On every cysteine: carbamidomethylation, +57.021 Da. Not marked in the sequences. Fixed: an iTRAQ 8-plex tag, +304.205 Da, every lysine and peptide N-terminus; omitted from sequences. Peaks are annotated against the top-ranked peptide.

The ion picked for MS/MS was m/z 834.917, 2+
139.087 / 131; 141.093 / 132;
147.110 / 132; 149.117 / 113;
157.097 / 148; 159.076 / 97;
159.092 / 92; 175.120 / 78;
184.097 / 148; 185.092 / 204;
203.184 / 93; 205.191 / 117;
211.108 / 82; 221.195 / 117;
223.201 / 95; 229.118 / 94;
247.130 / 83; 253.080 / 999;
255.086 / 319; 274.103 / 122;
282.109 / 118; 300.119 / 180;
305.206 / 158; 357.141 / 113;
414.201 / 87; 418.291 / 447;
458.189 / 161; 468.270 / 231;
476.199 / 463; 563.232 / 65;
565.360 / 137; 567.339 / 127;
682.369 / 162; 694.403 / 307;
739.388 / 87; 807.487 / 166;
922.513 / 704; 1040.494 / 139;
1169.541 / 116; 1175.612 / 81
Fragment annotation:
mz,ion
476.199,y5
563.232,y6
418.291,b1
565.360,b2
694.403,b3
807.487,b4
922.513,b5
159.076,y2-H2O
274.103,y3-H2O
458.189,y5-H2O
1175.612,b8-H2O
282.109,DPS-H2O internal
300.119,DPS internal
357.141,PSDG internal
First choice: IFELDPSSPSDGT, 99%
Mods: only the fixed ones
Molecular formula: C66[13C]7H113N16[15N]O27
Calculated monoisotopic mass: 1667.8197 Da
Share of listed intensity explained: 42%
Bonds covered: 7 of 12
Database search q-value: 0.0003
Species: Penaeus vannamei

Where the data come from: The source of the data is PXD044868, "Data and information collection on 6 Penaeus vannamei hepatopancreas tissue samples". Sample: Penaeus vannamei. Experimental condition: material: hepatopancreas; treatment: white spot syndrome virus infection; time: 12 h post infection. The peptides result from digestion with trypsin. Mass spectrometer used: Q Exactive HF.